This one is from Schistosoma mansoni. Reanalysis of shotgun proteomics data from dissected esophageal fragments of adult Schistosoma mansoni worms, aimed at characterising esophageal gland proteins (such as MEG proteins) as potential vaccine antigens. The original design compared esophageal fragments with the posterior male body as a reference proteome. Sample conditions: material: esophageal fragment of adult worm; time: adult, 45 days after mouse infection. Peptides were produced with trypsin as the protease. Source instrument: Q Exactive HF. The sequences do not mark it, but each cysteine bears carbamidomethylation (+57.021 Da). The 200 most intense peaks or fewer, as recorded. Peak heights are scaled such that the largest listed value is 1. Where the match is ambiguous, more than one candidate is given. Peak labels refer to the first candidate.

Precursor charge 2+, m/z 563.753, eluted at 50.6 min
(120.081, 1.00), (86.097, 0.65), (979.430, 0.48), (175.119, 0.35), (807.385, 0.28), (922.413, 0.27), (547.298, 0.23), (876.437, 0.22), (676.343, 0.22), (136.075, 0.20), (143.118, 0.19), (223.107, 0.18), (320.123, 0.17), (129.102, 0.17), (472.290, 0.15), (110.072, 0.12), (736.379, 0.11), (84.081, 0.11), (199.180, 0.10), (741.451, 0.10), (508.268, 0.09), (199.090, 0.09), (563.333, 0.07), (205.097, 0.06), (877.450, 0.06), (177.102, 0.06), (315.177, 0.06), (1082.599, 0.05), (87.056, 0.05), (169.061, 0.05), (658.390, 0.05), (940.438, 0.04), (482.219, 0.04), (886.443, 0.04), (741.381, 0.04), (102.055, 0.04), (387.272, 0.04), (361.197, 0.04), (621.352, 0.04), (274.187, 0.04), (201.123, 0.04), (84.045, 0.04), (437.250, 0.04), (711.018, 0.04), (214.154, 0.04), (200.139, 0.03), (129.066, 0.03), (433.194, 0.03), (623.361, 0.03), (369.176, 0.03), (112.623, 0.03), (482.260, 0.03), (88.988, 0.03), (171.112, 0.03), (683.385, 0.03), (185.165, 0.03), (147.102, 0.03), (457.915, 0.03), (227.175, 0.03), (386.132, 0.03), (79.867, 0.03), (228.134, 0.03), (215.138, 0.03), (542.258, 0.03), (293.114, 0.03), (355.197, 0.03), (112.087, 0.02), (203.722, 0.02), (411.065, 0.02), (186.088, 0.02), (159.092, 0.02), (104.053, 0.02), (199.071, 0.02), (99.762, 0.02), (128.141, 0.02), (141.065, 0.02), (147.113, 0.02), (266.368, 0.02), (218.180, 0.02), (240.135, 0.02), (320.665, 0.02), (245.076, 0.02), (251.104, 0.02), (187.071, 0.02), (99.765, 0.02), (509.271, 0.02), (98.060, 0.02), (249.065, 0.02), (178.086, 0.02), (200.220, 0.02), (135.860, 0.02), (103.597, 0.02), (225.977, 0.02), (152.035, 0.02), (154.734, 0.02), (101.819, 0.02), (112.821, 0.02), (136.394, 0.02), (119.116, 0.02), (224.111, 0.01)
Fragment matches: immonium E-H2O (84.045), immonium L/I (86.097), immonium E (102.055), immonium M (104.053), immonium R-NH3 (112.087), immonium F (120.081), y1 (175.119), a2 (177.102), b2 (205.097), y2 (274.187), b3 (320.123), y3 (387.272), y4 (547.298), y5 (676.343), y6 (807.385), y7 (922.413), y8 (979.430)
Peptide: FGDMECLVR
Posterior probability: 99%
PTMs: only the fixed ones
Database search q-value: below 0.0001
Protein match: Formin binding protein and related proteins (A0A3Q0KHD4)
Protein positions: 406-414
Organism: Schistosoma mansoni
Order taken from the database: none